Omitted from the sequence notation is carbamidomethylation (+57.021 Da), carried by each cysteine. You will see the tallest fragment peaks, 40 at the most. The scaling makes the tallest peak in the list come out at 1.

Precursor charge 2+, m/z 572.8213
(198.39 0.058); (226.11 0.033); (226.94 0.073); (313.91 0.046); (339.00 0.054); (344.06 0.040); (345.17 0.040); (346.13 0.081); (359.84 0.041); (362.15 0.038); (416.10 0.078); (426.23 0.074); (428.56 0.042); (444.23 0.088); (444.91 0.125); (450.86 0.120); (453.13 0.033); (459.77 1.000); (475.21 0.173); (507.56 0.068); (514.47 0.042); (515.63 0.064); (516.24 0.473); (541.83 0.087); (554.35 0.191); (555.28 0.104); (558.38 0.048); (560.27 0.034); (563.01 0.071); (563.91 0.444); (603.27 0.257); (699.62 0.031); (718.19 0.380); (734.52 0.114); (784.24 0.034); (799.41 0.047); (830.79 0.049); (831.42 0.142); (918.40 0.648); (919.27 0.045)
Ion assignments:
346.13	y3
475.21	y4
603.27	y5
718.19	y6
359.84	y6(2+)
831.42	y7
416.10	y7(2+)
918.40	y8
459.77	y8(2+)
516.24	y9(2+)
799.41	b7
450.86	y8-H2O(2+)
563.91	prec-H2O(2+)
919.27	y8 M+1
Peptide: ILSIDKENGR
Reliability: near certain
Chemical formula: C48H85N15O17; Residues the ladder does not order: N8-R10

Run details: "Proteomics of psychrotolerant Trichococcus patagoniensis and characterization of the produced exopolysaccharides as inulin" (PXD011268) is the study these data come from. Sample: Trichococcus patagoniensis. Enzyme: trypsin. Spectra were recorded on LTQ Orbitrap using CID fragmentation. Fragment masses are of low resolution, good to about 0.5 m/z.